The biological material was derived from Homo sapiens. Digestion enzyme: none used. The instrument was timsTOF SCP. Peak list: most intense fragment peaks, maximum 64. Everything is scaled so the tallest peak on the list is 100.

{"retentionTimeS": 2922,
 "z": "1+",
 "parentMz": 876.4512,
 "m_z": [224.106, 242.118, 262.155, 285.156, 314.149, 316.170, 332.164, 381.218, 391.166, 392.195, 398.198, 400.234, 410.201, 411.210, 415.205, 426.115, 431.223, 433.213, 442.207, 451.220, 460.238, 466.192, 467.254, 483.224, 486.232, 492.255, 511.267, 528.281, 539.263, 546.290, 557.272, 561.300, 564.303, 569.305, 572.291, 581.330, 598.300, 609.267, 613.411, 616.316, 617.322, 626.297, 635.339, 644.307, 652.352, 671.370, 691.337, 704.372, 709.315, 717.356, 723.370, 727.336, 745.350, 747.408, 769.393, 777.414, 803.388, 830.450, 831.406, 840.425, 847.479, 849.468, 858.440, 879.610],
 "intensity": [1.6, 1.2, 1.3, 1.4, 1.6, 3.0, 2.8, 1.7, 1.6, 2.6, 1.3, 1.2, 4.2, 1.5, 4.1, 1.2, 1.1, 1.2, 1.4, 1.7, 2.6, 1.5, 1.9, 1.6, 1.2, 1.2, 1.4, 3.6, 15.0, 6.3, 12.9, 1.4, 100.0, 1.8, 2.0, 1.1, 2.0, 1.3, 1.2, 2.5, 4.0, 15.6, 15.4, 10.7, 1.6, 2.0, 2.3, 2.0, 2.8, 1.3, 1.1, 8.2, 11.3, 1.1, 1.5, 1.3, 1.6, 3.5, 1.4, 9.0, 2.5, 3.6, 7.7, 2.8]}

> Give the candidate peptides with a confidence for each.
GPSAPFSTL
Match confidence: high

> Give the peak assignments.
ion	m/z
y4	467.25
y5	564.30
y6	635.34
b3	242.12
b5	410.20
b6	557.27
b7	644.31
b8	745.35
y5-H2O	546.29
y6-H2O	617.32
y7-H2O	704.37
b5-H2O	392.20
b6-H2O	539.26
b7-H2O	626.30
b8-H2O	727.34
a7	616.32
a8	717.36
p-H2O	858.44
internal PFS-H2O	314.15
internal APF	316.17
internal PFS	332.16
internal PFST	433.21
b5 M+1	411.21

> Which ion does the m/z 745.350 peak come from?
m/z 745.350 is b8: the first 8 residues (GPSAPFST), charge 1+.

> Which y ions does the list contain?
y4, y5 and y6.

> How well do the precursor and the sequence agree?
Error in ppm: +5.8 (calculated m/z 876.4462).